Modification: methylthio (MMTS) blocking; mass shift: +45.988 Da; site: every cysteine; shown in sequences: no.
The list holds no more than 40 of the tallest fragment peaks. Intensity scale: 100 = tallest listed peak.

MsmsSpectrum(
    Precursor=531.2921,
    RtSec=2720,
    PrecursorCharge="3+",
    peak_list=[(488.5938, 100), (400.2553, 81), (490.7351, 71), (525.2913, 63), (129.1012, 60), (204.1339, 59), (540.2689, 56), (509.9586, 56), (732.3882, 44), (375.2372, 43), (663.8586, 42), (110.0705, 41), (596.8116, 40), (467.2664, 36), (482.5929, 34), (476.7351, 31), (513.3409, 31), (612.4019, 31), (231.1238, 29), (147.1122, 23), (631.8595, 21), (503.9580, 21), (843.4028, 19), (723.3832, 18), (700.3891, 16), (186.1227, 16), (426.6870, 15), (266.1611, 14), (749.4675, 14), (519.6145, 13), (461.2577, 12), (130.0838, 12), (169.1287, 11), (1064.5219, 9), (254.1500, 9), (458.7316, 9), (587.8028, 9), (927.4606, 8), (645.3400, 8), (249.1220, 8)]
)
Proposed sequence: KHTM[Oxidation]ESLHVIPVGK (prob. 0.99)
Modified residues: oxidation on M4
Formula: C70H118N20O20S
Calculated monoisotopic mass: 1590.8552 Da
Matched intensity: 81%
Bonds covered: 9 of 13
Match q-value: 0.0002
Observed mass: 1590.854 Da
Order taken from the database: T3-L7
What each peak is:
  110.0705 immonium H
  129.1012 y1-H2O
  130.0838 y1-NH3
  147.1122 y1
  186.1227 y2-H2O
  204.1339 y2
  254.1500 internal PVG
  266.1611 b2
  375.2372 y7++
  400.2553 y4
  488.5938 y13+++
  490.7351 b8++
  509.9586 parent-CH4SO+++
  513.3409 y5
  525.2913 parent-H2O+++
  540.2689 b9++
  587.8028 b10-H2O++
  596.8116 b10++
  612.4019 y6
  631.8595 y12-CH4SO++
  645.3400 b11++
  663.8586 y12++
  700.3891 y13-CH4SO++
  723.3832 b13++
  732.3882 y13++
  749.4675 y7
  843.4028 b7

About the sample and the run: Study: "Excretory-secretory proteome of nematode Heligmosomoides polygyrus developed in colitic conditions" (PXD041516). This sample is of Heligmosomoides polygyrus bakeri origin. Sample details: material: excretory-secretory products; time: L4 stage (6 days post infection). Enzymatic digestion was performed using trypsin. Instrument for these spectra: LTQ Orbitrap Elite.